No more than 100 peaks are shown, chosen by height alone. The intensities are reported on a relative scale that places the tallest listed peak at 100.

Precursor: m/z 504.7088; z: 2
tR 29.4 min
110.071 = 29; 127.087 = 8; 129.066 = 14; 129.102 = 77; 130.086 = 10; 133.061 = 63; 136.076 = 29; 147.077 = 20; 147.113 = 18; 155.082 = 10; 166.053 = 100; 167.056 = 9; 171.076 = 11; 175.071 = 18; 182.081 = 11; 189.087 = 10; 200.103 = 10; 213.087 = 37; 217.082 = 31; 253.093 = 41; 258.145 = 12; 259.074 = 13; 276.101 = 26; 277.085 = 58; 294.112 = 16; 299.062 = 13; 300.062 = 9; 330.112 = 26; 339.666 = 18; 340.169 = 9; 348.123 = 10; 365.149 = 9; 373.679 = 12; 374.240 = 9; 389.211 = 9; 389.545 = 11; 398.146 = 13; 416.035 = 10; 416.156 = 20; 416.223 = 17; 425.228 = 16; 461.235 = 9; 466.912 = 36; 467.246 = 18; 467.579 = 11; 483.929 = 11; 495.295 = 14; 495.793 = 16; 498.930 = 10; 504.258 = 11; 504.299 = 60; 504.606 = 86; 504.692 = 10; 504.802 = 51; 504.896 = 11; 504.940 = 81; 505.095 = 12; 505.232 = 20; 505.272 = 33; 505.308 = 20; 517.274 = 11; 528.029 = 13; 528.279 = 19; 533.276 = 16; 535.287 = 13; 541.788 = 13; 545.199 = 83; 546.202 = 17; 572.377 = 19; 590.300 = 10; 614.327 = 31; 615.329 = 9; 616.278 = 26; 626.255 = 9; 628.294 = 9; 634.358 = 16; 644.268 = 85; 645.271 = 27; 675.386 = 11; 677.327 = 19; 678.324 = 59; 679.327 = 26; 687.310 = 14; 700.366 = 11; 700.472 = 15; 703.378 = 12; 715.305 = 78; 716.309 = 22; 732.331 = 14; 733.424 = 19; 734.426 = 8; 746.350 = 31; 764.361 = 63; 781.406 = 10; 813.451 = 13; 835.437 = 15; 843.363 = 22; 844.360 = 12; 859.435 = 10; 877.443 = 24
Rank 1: HDYEVAQM(+15.99)
Assignment confidence: 0.99
Mods: oxidation on M8
Formula: C42H61N11O16S
Calculated monoisotopic mass: 1007.4018 Da
Mass error: +1.2 ppm
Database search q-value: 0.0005
Species: Homo sapiens
Peak identities:
110.071,imm. H
136.076,imm. Y
166.053,y1
167.056,y1 isotope
253.093,b2
276.101,y2-H2O
277.085,y2-NH3
294.112,y2
348.123,y3-NH3
365.149,y3
398.146,b3-H2O
416.156,b3
545.199,b4
546.202,b4 isotope
626.255,b5-H2O
644.268,b5
645.271,b5 isotope
687.310,a6
715.305,b6
716.309,b6 isotope
843.363,b7
844.360,b7 isotope

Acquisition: Species: Homo sapiens. The sample: extract: HLA-I bound peptides (immunoprecipitation). There was no protease digestion in this experiment. The instrument in this experiment was Orbitrap Fusion Lumos; ions were fragmented by HCD.